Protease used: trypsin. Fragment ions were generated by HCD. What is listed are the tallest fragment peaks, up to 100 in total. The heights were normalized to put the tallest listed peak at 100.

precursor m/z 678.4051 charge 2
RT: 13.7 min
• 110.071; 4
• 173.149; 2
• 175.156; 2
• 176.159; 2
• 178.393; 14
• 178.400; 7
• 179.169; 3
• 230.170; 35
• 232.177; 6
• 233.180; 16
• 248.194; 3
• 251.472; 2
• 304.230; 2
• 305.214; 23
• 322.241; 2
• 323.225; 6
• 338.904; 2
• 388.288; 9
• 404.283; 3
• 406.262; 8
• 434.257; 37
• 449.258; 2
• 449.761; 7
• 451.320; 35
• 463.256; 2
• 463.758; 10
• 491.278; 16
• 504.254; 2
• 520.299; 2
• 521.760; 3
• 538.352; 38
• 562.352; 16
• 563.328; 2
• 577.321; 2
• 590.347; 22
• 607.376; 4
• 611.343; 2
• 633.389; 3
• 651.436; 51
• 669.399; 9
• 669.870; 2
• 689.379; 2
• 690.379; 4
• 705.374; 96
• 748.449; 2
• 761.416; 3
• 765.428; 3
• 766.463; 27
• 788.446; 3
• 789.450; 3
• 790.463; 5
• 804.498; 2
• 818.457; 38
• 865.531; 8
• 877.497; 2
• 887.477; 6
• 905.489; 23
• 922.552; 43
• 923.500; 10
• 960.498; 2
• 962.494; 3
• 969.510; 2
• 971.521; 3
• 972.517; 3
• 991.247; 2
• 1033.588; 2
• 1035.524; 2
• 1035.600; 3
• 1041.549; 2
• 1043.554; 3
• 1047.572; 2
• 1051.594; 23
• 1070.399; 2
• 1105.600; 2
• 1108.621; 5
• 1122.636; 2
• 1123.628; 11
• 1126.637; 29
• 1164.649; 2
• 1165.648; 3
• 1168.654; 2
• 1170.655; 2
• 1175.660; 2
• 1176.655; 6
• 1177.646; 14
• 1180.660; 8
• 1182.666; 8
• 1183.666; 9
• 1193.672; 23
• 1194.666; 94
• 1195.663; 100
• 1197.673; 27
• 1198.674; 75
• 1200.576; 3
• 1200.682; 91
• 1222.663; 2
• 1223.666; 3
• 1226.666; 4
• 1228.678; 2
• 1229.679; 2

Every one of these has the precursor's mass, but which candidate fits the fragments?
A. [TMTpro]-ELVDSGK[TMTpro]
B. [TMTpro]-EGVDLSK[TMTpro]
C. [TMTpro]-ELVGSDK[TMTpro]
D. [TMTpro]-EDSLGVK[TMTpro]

The answer is [TMTpro]-EGVDLSK[TMTpro], option B. b and y ions matched in the spectrum: 4 for A, 12 for B, 5 for C and 4 for D.

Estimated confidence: 0.99
Fragment ions: {"305.214": "cleaved tag", "406.262": "a1", "434.257": "b1", "451.320": "y1", "491.278": "b2", "538.352": "y2", "562.352": "a3", "590.347": "b3", "651.436": "y3", "669.399": "p-H2O²⁺", "705.374": "b4", "748.449": "y4-H2O", "766.463": "y4", "790.463": "a5", "818.457": "b5", "865.531": "y5", "877.497": "a6", "887.477": "b6-H2O", "905.489": "b6", "922.552": "y6"}